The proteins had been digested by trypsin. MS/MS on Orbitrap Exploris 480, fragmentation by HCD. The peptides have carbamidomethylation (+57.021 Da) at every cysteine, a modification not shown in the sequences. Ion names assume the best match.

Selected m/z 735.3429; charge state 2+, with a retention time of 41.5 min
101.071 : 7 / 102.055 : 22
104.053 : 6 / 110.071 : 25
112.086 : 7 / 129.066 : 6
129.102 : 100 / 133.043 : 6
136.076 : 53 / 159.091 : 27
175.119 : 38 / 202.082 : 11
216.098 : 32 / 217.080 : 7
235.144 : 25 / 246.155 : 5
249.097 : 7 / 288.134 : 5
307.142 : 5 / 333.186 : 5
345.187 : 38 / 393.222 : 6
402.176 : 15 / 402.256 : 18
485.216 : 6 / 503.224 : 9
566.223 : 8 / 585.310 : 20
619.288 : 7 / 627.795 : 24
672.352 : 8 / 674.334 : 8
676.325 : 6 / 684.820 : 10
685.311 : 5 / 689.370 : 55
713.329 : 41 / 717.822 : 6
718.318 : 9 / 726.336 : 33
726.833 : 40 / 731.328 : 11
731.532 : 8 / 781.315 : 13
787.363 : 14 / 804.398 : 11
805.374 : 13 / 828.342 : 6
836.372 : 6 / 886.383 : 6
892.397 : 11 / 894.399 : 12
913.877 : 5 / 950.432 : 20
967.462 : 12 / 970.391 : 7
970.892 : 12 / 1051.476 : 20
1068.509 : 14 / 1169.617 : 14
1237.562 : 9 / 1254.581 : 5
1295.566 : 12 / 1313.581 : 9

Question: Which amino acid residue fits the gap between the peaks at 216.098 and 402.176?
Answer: With a residue mass of 186.079, tryptophan (W) matches the gap of 186.078.

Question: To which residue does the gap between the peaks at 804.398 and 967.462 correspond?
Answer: They sit 163.064 apart, and that matches tyrosine (Y) (residue mass 163.063).

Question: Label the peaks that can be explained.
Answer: 175.119 is y1 +R; 402.256 is y3 +AR; 689.370 is y6 +SAE; 345.187 is y6(2+); 804.398 is y7 +D; 967.462 is y8 +Y; 1068.509 is y9 +T; 1254.581 is y10 +W; 627.795 is y10(2+); 684.820 is y11(2+) +N; 216.098 is b2 +TN; 402.176 is b3 +W; 503.224 is b4 +T; 781.315 is b6 +YD; 1295.566 is b11; 585.310 is y5-NH3; 672.352 is y6-NH3; 787.363 is y7-NH3; 950.432 is y8-NH3; 1051.476 is y9-NH3; 1237.562 is y10-NH3; 619.288 is y10-NH3(2+); 485.216 is b4-H2O; 726.336 is parent-H2O(2+); 726.833 is parent-NH3(2+); 288.134 is internal WT; 566.223 is internal WTYD; 102.055 is immonium E; 112.086 is immonium R-NH3; 136.076 is immonium Y; 159.091 is immonium W

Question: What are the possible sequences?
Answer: TNWTYDSAEARR [near certain, 99%]

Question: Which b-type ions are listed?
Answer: b2, b3, b4, b6 and b11.

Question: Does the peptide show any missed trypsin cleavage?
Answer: n = 1; after R11.

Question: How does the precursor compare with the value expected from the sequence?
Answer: From the calculated m/z, 735.3420, an error of +1.2 ppm follows.

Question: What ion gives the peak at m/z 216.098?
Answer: You are looking at b2 at m/z 216.098, which corresponds to the first 2 residues (TN), charge 1+.